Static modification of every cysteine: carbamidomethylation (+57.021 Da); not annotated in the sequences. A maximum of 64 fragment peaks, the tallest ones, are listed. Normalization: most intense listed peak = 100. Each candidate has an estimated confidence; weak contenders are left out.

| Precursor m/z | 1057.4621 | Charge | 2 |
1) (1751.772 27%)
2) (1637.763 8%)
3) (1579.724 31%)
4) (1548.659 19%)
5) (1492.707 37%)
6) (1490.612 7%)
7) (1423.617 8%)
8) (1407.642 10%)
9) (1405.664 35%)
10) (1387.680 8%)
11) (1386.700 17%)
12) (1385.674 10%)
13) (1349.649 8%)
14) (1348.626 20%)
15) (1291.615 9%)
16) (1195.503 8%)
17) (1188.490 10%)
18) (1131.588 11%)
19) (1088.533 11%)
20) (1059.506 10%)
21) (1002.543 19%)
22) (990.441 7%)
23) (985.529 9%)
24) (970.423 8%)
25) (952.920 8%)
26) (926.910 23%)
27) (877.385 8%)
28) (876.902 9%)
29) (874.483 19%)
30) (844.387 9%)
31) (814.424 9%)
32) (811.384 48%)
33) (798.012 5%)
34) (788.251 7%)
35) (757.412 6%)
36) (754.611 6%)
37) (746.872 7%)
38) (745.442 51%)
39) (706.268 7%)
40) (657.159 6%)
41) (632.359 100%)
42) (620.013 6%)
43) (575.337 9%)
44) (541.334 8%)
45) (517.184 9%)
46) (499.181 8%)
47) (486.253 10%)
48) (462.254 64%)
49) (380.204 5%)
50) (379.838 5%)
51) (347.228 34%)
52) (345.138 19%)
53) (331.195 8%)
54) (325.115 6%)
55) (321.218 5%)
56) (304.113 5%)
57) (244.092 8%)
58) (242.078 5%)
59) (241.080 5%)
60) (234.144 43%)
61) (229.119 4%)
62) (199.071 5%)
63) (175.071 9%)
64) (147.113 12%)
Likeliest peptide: SSSTN[Deamidated]GSSGGCEQELGLDLSK [confident, 99%]
Formula: C82H136N24O39S
Mass error: -1.0 ppm
Matched intensity: 59%
Bonds covered: 17 of 20
Source protein: Hypermethylated in cancer 2 protein (HIC2, Q96JB3)
Location: 231-251
Species: Homo sapiens
Order not fixed by the main ion series: N5-G6
Fragment annotation: y1 147.113, y2 234.144, y3 347.228, y4 462.254, y5 575.337, y6 632.359, y7 745.442, y8 874.483, y9 1002.543, y10 1131.588, y11 1291.615, y12 1348.626, y13 1405.664, y15 1579.724, y17 1751.772, y18^2+ 926.910, y19^2+ 970.423, b2 175.071, b3-H2O 244.092, b4-H2O 345.138, b6-H2O 517.184, internal LD 229.119, internal STN[Deamidated] 304.113

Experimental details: Origin (species): Homo sapiens. Ions fragmented via HCD.